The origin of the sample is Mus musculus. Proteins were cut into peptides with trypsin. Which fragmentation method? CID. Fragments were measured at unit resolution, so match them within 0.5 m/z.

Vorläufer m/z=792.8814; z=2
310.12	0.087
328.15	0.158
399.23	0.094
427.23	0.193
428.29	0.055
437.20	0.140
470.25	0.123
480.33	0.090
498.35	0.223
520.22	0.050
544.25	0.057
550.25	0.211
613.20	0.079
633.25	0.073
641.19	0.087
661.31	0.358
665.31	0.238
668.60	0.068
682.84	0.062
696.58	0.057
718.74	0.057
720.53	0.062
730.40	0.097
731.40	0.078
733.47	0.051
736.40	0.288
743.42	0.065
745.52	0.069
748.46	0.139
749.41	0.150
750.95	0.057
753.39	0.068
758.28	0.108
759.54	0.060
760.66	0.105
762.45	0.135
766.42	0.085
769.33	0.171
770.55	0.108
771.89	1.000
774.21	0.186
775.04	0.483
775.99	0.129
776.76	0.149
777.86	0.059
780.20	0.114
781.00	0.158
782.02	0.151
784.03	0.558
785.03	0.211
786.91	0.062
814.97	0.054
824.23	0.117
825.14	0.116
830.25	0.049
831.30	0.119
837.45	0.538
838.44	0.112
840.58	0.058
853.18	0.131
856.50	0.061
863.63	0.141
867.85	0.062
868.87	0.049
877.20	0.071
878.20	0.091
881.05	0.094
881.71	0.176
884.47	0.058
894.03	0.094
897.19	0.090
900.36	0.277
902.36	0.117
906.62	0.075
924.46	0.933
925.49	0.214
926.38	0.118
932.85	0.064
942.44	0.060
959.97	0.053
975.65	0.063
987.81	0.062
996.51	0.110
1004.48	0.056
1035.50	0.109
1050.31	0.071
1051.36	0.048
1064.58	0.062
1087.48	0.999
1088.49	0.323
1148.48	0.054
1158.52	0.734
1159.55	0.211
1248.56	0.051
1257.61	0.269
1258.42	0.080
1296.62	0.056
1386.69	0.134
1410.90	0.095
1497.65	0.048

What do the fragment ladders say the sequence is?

The neutral mass of the precursor (m/z 792.8814, 2+) is 1583.748 Da.

y-ion ladder, read starting at the C-terminus, from H2O plus a proton (19.018):
y 437.20: +418.18 = an unassigned stretch
y 550.25: +113.05 = L/I
y 665.31: +115.06 = D
y 736.40: +71.09 = A
y 837.45: +101.05 = T
y 924.46: +87.01 = S
y 1087.48: +163.02 = Y
y 1158.52: +71.04 = A
y 1257.61: +99.09 = V
y 1386.69: +129.08 = E
The last y ion falls 198.07 short of MH+, which corresponds to a gap that fits P + T, or V + V (order open)

Series: b; read from: N-terminus; start: a proton (1.007):
b 328.15: +327.14 = an unassigned stretch
b 427.23: +99.08 = V
b 498.35: +71.12 = A
b 661.31: +162.96 = Y
b 748.46: +87.15 = S
b 1035.50: +287.04 = a gap that fits M + R, or T + W (order open)
b 1148.48: +112.98 = L/I
Interval from the last b ion to the full peptide (MH+ less H2O): 418.26 = an unassigned stretch

The steps fix <gap 198.07>EVAYSTADL<gap 418.18>, where a mass stands for residues that they leave open. Any L could be I.

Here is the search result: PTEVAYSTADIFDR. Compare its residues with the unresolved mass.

PT accounts for the 198.07 gap (calc. 198.100).
FDR accounts for the 418.18 gap (calc. 418.196).
Calculated mass 1583.747 Da; observed 1583.748 Da.

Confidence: 0.99
Peaks accounted for: 1087.48 is y9 | 924.46 is y8 | 1158.52 is y10 | 784.03 is precursor-18^2+ | 837.45 is y7 | 661.31 is b6 | 1088.49 is y9 13C | 736.40 is y6 | 1257.61 is y11 | 665.31 is y5 | 498.35 is b5 | 925.49 is y8 13C | 550.25 is y4 | 1159.55 is y10 13C | 427.23 is b4 | 328.15 is b3 | 437.20 is y3 | 748.46 is b7 | 1386.69 is y12 | 470.25 is a5 | 831.30 is b8-18 | 902.36 is b9-18 | 838.44 is y7 13C | 1035.50 is b10 | 730.40 is b7-18 | 399.23 is a4 | 480.33 is b5-18 | 310.12 is b3-18 | 1258.42 is y11 13C | 633.25 is a6 | 544.25 is y9^2+ | 428.29 is b4 13C | 1148.48 is b11